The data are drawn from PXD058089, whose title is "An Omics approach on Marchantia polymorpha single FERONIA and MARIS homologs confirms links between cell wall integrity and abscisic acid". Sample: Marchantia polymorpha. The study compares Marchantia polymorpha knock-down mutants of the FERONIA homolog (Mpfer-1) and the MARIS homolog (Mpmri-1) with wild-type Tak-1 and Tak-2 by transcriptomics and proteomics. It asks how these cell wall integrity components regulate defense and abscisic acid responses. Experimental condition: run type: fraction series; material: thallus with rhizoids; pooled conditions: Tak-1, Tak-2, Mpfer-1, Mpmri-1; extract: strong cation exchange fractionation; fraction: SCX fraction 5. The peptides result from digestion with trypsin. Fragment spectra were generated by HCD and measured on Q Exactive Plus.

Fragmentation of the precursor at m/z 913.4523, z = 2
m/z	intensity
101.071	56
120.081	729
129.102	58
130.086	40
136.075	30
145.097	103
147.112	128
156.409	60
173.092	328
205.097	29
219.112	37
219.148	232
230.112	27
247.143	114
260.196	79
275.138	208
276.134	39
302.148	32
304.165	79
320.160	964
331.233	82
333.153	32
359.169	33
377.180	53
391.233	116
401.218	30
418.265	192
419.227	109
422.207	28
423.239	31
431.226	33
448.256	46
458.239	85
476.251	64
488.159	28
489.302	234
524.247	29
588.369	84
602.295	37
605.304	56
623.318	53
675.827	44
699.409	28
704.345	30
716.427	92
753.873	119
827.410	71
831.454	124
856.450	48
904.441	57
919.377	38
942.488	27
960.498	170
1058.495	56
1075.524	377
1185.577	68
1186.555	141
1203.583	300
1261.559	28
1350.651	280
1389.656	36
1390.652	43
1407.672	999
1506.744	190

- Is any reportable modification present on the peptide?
  Negative.

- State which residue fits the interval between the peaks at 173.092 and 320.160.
  They sit 147.068 apart, and that matches phenylalanine (F) (residue mass 147.068).

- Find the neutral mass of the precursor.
  In daltons, 1824.890, from (m/z − 1.00728) × 2.

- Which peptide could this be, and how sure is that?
  TAFVGFQDEDQVASAIK (0.99)

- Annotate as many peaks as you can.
  - 101.071: imm. Q
- 120.081: imm. F
- 129.102: y1-18
- 130.086: y1-17
- 145.097: a2
- 147.112: y1
- 173.092: b2
- 205.097: internal GF
- 219.112: internal AF
- 219.148: internal FV-28
- 230.112: internal ASA
- 247.143: internal FV
- 260.196: y2
- 276.134: internal FQ
- 302.148: b3-18
- 304.165: internal FVG
- 320.160: b3
- 331.233: y3
- 333.153: internal GFQ
- 391.233: a4
- 401.218: b4-18
- 418.265: y4
- 419.227: b4
- 448.256: a5
- 458.239: b5-18
- 476.251: b5
- 488.159: internal QDED
- 489.302: y5
- 588.369: y6
- 602.295: y11^2
- 605.304: b6-18
- 623.318: b6
- 675.827: y12^2
- 699.409: y7-17
- 704.345: y13^2
- 716.427: y7
- 753.873: y14^2
- 827.410: y15^2
- 831.454: y8
- 904.441: precursor-18^2
- 942.488: y9-18
- 960.498: y9
- 1058.495: y10-17
- 1075.524: y10
- 1185.577: y11-18
- 1186.555: y11-17
- 1203.583: y11
- 1350.651: y12
- 1389.656: y13-18
- 1390.652: y13-18 isotope
- 1407.672: y13
- 1506.744: y14